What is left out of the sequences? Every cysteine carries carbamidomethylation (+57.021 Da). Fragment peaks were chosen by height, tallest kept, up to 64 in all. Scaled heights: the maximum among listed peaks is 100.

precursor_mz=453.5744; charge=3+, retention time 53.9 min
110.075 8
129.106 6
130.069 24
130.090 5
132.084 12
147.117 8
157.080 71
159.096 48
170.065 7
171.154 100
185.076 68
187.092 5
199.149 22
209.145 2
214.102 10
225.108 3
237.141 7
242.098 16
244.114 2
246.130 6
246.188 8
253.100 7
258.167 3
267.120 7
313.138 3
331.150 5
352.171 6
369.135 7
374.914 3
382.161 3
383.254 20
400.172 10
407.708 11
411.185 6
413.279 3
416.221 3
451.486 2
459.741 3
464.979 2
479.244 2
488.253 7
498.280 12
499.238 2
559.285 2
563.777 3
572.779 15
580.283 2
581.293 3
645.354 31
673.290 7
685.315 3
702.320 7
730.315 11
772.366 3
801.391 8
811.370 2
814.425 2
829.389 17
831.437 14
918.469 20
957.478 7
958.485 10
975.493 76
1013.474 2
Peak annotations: b9-H2O at 958.485
Best match: KVVGGSWFDHVK (tentative)
Observed mass: 1357.701 Da

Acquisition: Sample: Homo sapiens. Fragmented by HCD.